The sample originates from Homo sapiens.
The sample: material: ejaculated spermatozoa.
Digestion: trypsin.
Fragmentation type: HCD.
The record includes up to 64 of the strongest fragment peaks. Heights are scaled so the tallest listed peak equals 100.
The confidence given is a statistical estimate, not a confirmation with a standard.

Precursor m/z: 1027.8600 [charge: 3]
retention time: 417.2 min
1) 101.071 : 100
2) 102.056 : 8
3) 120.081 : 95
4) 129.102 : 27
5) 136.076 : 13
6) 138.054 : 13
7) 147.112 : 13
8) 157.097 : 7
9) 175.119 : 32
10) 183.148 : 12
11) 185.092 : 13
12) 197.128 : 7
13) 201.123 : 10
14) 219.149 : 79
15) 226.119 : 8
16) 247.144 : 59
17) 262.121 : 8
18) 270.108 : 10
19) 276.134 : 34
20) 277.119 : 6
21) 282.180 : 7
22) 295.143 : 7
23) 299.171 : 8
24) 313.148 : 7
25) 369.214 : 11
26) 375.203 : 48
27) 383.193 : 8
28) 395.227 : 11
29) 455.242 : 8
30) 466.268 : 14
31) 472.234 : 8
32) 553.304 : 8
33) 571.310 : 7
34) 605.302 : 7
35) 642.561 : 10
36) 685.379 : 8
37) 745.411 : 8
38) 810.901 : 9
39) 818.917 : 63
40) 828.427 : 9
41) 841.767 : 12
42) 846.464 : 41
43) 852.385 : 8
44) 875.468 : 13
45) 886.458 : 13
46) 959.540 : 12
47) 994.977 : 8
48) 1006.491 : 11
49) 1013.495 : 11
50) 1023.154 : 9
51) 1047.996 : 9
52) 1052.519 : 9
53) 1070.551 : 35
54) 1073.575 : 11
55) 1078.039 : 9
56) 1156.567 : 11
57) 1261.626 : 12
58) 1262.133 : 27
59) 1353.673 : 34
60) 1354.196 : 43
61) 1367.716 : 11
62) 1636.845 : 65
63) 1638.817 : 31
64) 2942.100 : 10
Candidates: {"VFQPSPLASQ(+0.98)FELPGDFFNLTAEEIKR": 0.65, "VFQPSPLASQFELPGDFFNLTAEEIKR picked at isotope +1": 0.25}
Protein match: UBX domain-containing protein 6 (UBXN6, Q9BZV1) | Observed mass: 3080.558 Da
Explained peaks, taking the likeliest candidate:
175.119	y1
745.411	y6
846.464	y7
959.540	y8
1073.575	y9
1367.716	y11
1636.845	y14
818.917	y14++
875.468	y15++
1078.039	y18++
1262.133	y22++
1354.196	y24++
247.144	b2
375.203	b3
219.149	a2
157.097	internal-PS-CO
185.092	internal-PS
226.119	internal-QP
270.108	internal-PGD
276.134	internal-FQ
277.119	internal-Q(+0.98)F
282.180	internal-PLA
295.143	internal-FF
313.148	internal-QPS
369.214	internal-SPLA
383.193	internal-LPGD
395.227	internal-PSPL
466.268	internal-PSPLA
101.071	immonium Q
102.056	immonium E
120.081	immonium F